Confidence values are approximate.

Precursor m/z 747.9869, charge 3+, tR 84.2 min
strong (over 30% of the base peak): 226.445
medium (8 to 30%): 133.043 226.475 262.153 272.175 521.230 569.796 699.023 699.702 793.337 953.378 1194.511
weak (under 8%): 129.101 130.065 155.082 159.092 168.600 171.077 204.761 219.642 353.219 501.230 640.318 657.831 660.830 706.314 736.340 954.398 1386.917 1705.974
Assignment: GPGSWWTSTESLC(+57.02)SNASGDSR - very likely, 90%
Mods: carbamidomethylation on C13
Formula: C92H136N28O36S
Calculated mass: 2240.9393 Da
Mass error: -0.2 ppm
Intensity explained: 21%
Protein's organism: Homo sapiens
Measured neutral mass: 2240.939 Da
Residues whose order the peaks leave open: G1-P2, G3-L12, N15-A16, S17-D19, S20-R21
Peak identities: 262.153 is y2 | 521.230 is y5 | 706.314 is y7 | 793.337 is y8 | 953.378 is y9 | 155.082 is b2 | 133.043 is C(cam) immonium | 159.092 is W immonium

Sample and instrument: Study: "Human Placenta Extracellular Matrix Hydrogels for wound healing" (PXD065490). Sample species: Homo sapiens. Sample conditions: material: decellularized placental extracellular matrix. Protein digestion was performed with trypsin. Mass spectrometer used: Orbitrap Exploris 480.